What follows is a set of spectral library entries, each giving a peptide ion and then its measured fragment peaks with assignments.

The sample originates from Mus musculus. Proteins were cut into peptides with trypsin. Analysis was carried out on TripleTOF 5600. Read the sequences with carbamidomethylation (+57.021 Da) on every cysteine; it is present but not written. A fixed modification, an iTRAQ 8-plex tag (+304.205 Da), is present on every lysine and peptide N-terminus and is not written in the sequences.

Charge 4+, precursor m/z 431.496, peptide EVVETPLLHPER
102.056 = 6 "immonium E", 110.071 = 23 "immonium H", 136.075 = 3, 140.071 = 13, 141.093 = 5, 143.104 = 10, 145.110 = 6, 147.109 = 6, 158.080 = 7, 160.088 = 23,
162.099 = 8, 171.113 = 4 "internal TP-CO", 171.147 = 6, 175.120 = 26 "y1", 183.149 = 24 "internal PL-CO", 185.093 = 5, 199.109 = 8 "internal TP", 201.123 = 12 "internal VE-CO", 201.183 = 12, 203.184 = 5,
211.144 = 17 "internal PL", 213.088 = 5, 219.193 = 6, 223.158 = 5, 227.105 = 7, 229.117 = 9 "internal VE", 234.128 = 3, 235.119 = 7 "internal HP", 244.129 = 5, 251.151 = 8 "internal LH",
287.137 = 4 "y2-NH3", 292.130 = 4, 304.162 = 4 "y2", 304.225 = 6, 305.208 = 22, 305.212 = 8 "tag ion", 310.139 = 6, 312.193 = 5 "internal TPL", 324.228 = 5 "internal PLL", 346.154 = 9,
362.232 = 3, 364.232 = 5 "internal LLH", 384.187 = 15 "y3-NH3", 388.247 = 4, 392.230 = 5, 401.215 = 62 "y3", 406.257 = 12 "a1", 433.251 = 8, 433.294 = 4, 434.253 = 100 "b1",
451.316 = 11, 461.289 = 6 "internal PLLH", 503.242 = 3, 505.326 = 10 "a2", 521.250 = 5 "y4-NH3", 533.321 = 33 "b2", 538.273 = 6 "y4", 538.276 = 40, 597.316 = 4, 632.391 = 4 "b3",
651.357 = 39 "y5", 764.447 = 21 "y6", 861.493 = 44 "y7", 962.546 = 5 "y8"
Estimated probability: 0.99